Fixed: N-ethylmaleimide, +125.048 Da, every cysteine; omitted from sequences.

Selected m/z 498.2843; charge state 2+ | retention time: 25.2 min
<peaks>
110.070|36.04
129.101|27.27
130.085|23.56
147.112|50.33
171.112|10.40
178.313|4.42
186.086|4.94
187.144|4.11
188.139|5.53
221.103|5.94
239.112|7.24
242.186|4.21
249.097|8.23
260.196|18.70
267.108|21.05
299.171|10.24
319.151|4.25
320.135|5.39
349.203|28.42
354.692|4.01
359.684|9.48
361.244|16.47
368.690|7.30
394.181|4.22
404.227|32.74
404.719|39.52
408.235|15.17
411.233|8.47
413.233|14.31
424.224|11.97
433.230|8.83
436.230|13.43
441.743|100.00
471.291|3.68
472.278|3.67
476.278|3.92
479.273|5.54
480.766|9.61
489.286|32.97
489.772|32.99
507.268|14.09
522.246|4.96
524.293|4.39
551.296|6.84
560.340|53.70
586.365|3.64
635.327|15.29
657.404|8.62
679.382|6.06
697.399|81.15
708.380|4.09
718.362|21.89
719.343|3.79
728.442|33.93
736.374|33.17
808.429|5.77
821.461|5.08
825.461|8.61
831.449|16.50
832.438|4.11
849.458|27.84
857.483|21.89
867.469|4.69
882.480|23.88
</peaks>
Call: LGQHAQTLK (confidence 99%)
PTMs: none
Theoretical neutral mass: 994.5560 Da
Error: -1.9 ppm
Measured neutral mass: 994.554 Da
Matched peaks: 110.070 [Imm-H], 129.101 [y1-H2O], 130.085 [y1-NH3], 147.112 [y1], 171.112 [b2], 186.086 [int(GQ)], 242.186 [y2-H2O], 260.196 [y2], 299.171 [b3], 349.203 [y6 2+], 359.684 [b7-H2O 2+], 361.244 [y3], 368.690 [b7 2+], 394.181 [int(GQHA)], 404.227 [y7-H2O 2+], 404.719 [y7-NH3 2+], 408.235 [a4], 413.233 [y7 2+], 433.230 [y8-NH3 2+], 436.230 [b4], 441.743 [y8 2+], 471.291 [y4-H2O], 472.278 [y4-NH3], 479.273 [a5], 489.772 [precursor-NH3 2+], 507.268 [b5], 560.340 [y5], 635.327 [b6], 679.382 [y6-H2O], 697.399 [y6], 708.380 [a7], 718.362 [b7-H2O], 719.343 [b7-NH3], 736.374 [b7], 808.429 [y7-NH3], 821.461 [a8], 825.461 [y7], 831.449 [b8-H2O], 832.438 [b8-NH3], 849.458 [b8], 882.480 [y8]

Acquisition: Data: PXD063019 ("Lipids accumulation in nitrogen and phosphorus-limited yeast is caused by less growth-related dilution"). Organisms in this study: Yarrowia lipolytica and Rhodotorula toruloides. Sample details: strain: IFO0880; material: cells; method: label-free data-dependent acquisition, Orbitrap Fusion Lumos. The digestion used trypsin. The fragments were produced by HCD.